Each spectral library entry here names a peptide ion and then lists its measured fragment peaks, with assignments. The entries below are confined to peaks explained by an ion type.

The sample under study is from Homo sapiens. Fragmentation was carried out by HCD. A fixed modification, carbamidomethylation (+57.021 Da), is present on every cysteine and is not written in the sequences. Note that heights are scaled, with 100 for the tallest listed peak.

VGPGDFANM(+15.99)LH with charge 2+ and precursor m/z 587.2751
110.07 14 imm. H
120.08 20 imm. F
127.09 17 internal GP-28
129.10 34 a2
155.08 29 internal GP
156.08 45 y1
212.10 5 internal GPG
269.16 9 y2
270.11 27 internal PGD
327.13 22 internal GPGD
416.20 6 y3
477.23 39 y9-64^2
500.22 14 y9-18^2
509.23 100 y9^2
530.24 19 y4
537.74 48 y10^2
601.28 29 y5
684.35 15 y6-64
748.35 36 y6
799.38 13 y7-64
856.40 17 y8-64
863.37 23 y7
920.40 49 y8
Probability: 99%

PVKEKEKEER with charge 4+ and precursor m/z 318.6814
102.06 23 imm. E
169.13 23 a2
175.12 45 y1
304.16 61 y2
314.18 48 parent-18^4
314.42 19 parent-17^4
392.22 100 y9^3
433.20 43 y3
465.24 41 y7-18^2
474.24 86 y7^2
529.78 21 y8-17^2
538.29 55 y8^2
538.79 55 y8^2 isotope
690.34 19 y5
Probability: 99%

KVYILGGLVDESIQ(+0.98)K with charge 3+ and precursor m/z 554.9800
129.10 20 y1-18
130.09 8 y1-17
136.07 13 imm. Y
147.11 10 y1
201.12 7 internal SI
215.10 7 internal VD
228.13 12 internal LGG
235.14 10 internal VY-28
245.08 8 internal DE
258.14 17 y2-18
263.14 7 internal VY
276.15 13 y2
314.10 13 internal DES-18
332.11 9 internal DES
341.22 6 internal ILGG
389.24 6 y3
476.27 20 y4
587.30 12 y5-18
605.31 30 y5
617.39 7 b5
703.45 9 a7
720.34 100 y6
731.44 63 b7
816.53 8 a8
819.41 42 y7
844.53 37 b8
Probability: 99%

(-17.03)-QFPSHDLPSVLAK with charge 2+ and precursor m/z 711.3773
110.07 17 imm. H
129.10 34 y1-18
130.09 26 y1-17
147.11 32 y1
157.10 6 internal PS-28
167.08 9 internal PS-18
185.09 7 internal PS
200.14 9 y2-18
218.15 45 y2
253.09 14 internal HD
266.15 7 internal PSV-18
284.16 7 internal PSV
331.24 29 y3
397.25 7 internal LPSV
437.18 19 internal PSHD
468.28 6 internal PSVLA
490.28 15 y9^2
550.26 14 internal PSHDL
552.26 19 a5
562.24 8 b5-18
580.25 10 b5
582.33 6 y11^2
614.39 49 y6
695.28 100 b6
727.47 32 y7
780.37 17 a7
808.37 75 b7
842.50 30 y8
974.44 33 b9-18
979.57 6 y9
992.45 16 b9
1063.52 7 a10
1066.59 6 y10
1073.51 31 b10-18
1091.52 18 b10
1204.60 13 b11
Probability: 99%